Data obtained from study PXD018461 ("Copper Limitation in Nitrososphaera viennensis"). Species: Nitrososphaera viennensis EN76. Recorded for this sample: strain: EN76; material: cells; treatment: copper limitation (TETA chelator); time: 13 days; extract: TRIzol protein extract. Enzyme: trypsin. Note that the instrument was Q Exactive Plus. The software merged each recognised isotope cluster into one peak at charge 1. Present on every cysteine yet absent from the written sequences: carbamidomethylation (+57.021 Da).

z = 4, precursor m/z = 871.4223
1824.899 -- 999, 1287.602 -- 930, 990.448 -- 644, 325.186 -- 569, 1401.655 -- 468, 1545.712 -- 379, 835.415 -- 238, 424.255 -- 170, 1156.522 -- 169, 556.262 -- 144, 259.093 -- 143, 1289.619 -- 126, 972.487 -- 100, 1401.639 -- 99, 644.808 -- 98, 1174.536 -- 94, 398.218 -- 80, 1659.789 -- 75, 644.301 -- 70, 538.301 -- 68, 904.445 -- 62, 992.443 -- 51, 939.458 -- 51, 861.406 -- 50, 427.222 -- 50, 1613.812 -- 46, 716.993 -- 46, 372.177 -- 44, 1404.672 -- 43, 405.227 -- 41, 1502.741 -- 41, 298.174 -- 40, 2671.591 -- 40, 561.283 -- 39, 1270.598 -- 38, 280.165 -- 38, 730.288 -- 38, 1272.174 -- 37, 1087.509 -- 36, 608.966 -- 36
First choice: FIHYWNEPSIEEIPNIVNPSMHGMIEVMR
Conf.: 0.99
Mods: none; Chemical formula: C157H236N40O44S3; Calculated monoisotopic mass: 3481.6621 Da; Mass error: -0.6 ppm; Bonds covered: 14 of 28; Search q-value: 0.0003; Observed mass: 3481.660 Da
Peak labels:
405.227  y3+
835.415  y7+
972.487  y8+
1401.639  y12+
1613.812  y14+
1824.899  y16+
608.966  y16+++
398.218  b3+
561.283  b4+
861.406  b6+
990.448  b7+
1087.509  b8+
1174.536  b9+
1287.602  b10+
644.301  b10++
1545.712  b12+
904.445  y16-NH3++
1659.789  y28-NH3++
1156.522  b9-H2O+
1270.598  b10-NH3+
259.093  int. EE
280.165  int. PSI-H2O
298.174  int. PSI
325.186  int. IPN
372.177  int. IEE
424.255  int. PNIV
427.222  int. EPSI
538.301  int. PNIVN
556.262  int. PSIEE
644.808  b10++ isotope